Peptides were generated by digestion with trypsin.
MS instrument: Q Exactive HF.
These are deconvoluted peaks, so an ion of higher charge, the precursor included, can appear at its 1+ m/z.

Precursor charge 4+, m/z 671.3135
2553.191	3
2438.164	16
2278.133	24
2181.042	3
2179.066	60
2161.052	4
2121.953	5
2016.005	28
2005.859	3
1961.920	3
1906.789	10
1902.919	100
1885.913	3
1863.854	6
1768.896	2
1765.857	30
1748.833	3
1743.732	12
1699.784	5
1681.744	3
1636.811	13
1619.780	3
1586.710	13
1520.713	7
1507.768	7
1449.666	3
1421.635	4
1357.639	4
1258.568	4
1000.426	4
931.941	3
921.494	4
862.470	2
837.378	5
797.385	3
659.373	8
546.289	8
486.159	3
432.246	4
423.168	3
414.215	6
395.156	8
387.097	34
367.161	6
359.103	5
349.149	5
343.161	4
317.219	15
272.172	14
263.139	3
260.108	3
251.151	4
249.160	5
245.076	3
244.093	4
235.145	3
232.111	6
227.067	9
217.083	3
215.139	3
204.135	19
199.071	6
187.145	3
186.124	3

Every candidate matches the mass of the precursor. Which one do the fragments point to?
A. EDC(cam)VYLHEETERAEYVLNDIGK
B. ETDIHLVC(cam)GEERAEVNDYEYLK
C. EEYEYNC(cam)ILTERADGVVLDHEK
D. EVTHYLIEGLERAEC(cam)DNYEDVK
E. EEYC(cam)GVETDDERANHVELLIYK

The answer is A.

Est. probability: 0.99
Fragment assignments:
y16: 1902.919
y18: 2179.066
b3-H2O: 387.097
y15: 1765.857
y17: 2016.005
y19: 2278.133
y2: 204.135
y20: 2438.164
y3: 317.219
y14: 1636.811
b14-H2O: 1743.732
b15-H2O: 1906.789
b2-H2O: 227.067
y6: 659.373
y5: 546.289
y13: 1507.768
internal C(cam)V-CO: 232.111
internal YLH: 414.215
y18-H2O: 2161.052
internal LH: 251.151
y4: 432.246
internal LND: 343.161
b16-H2O: 2005.859
y21: 2553.191
y2-H2O: 186.124
a2: 217.083
y14-NH3: 1619.780
internal VY: 263.139
b2: 245.076
internal C(cam)V: 260.108
internal C(cam)VY: 423.168
y15-NH3: 1748.833
internal VY-CO: 235.145